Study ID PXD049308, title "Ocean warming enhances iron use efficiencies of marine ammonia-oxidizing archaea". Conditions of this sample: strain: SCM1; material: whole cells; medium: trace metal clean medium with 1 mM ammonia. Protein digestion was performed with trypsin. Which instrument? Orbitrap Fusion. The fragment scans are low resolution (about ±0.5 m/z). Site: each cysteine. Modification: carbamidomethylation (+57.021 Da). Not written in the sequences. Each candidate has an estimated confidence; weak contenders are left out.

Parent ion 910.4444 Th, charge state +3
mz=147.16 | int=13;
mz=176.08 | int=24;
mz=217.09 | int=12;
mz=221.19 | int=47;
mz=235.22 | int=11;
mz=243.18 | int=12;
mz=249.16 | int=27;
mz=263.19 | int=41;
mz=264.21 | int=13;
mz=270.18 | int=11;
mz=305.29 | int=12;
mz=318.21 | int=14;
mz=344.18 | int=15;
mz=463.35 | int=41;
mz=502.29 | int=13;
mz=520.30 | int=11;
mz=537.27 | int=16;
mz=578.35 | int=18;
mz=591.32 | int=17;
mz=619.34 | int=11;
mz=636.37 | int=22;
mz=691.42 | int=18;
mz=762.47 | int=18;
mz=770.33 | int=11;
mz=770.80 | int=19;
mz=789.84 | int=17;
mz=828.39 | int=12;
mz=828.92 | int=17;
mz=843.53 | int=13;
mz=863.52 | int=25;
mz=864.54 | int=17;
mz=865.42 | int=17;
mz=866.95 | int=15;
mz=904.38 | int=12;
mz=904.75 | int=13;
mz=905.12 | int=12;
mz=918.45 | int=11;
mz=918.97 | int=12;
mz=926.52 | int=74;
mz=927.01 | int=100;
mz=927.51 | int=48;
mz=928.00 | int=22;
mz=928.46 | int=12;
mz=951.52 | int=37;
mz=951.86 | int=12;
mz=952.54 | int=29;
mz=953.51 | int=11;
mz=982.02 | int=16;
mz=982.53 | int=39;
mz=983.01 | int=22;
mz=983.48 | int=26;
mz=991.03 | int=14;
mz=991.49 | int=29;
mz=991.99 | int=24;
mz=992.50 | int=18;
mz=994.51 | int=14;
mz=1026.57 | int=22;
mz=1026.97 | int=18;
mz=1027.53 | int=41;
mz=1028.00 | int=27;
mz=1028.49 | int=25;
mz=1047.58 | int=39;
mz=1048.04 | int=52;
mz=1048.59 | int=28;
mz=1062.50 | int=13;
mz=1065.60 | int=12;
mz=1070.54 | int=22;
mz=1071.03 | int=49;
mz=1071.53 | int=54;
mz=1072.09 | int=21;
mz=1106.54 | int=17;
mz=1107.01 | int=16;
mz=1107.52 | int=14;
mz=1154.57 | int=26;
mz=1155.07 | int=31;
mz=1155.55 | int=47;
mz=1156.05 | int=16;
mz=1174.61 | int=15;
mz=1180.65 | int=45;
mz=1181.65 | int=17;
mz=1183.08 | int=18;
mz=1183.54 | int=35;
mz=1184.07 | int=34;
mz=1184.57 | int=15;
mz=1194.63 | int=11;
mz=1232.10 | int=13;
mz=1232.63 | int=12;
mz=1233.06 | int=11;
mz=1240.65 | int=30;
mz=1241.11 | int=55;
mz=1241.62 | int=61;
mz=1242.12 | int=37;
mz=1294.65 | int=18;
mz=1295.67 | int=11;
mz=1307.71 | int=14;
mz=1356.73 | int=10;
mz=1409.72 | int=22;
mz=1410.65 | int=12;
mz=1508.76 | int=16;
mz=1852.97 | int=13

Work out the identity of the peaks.
147.16 y1 | 1180.65 y10 | 1294.65 y11 | 1409.72 y12 | 1508.76 y13 | 828.39 y14^2+ | 926.52 y16^2+ | 991.03 y17^2+ | 1047.58 y18^2+ | 235.22 b2 | 537.27 b5 | 636.37 b6 | 243.18 y2-NH3 | 1065.60 y9-H2O | 217.09 b2-H2O | 318.21 b3-H2O | 520.30 b5-NH3 | 619.34 b6-NH3 | 904.75 parent-H2O^3+ | 1181.65 y10 isotope | 1295.67 y11 isotope | 1410.65 y12 isotope

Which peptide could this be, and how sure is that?
- FSTSNVIEPVFVDNPSEHGYSYIK (99%)